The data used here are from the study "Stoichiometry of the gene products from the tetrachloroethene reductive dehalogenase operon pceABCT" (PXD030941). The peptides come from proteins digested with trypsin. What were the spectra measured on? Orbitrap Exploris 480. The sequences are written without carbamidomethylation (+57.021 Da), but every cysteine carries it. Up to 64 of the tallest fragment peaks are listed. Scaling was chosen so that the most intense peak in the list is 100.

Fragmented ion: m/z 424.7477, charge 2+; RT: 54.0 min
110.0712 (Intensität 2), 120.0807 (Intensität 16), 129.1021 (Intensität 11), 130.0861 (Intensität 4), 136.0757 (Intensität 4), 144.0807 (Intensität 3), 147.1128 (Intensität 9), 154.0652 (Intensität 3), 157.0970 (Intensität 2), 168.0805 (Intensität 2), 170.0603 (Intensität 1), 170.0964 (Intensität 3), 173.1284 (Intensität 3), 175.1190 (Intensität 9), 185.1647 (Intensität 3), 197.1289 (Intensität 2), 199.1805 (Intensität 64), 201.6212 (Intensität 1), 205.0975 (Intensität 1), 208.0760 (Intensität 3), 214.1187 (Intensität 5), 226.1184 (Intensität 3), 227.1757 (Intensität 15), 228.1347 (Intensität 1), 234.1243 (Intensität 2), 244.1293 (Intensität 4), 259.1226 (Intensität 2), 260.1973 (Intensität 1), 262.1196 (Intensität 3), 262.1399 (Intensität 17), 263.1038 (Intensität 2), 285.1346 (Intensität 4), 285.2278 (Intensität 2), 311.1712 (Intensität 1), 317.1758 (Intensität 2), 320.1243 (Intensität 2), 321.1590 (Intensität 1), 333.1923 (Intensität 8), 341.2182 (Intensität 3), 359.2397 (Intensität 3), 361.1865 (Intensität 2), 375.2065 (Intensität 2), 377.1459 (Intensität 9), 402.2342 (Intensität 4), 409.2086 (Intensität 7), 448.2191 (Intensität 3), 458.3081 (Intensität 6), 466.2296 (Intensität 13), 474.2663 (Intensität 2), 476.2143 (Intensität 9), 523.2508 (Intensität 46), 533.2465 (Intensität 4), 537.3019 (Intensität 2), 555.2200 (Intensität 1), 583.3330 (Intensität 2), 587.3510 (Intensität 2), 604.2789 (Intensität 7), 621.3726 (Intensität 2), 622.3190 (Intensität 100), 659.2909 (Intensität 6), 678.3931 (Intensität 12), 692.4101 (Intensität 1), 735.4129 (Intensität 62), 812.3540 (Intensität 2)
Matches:
1. LIVGGFDK | confident, 99%
Modifications: none
Theoretical neutral mass: 847.4804 Da
Error: +0.6 ppm
Cleavages seen: 6 of 7
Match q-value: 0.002
Precursor neutral mass: 847.481 Da
Residues the ladder does not order: none
Fragment assignments:
imm F 120.0807
y1-H2O 129.1021
y1-NH3 130.0861
y1 147.1128
internal VG 157.0970
a2 199.1805
internal GF 205.0975
internal VGG 214.1187
b2 227.1757
y2-H2O 244.1293
internal GGF 262.1196
y2 262.1399
internal FD 263.1038
internal GFD 320.1243
internal VGGF 361.1865
internal GGFD 377.1459
y3 409.2086
y4-H2O 448.2191
y4 466.2296
y5 523.2508
b6 587.3510
y6 622.3190
Likely co-fragmented peptide: IGGYGLIR, 2+, precursor 424.75. Ions: y1 175.1190, b3 228.1347, y4 458.3081, y5 621.3726, y6 678.3931, y7 735.4129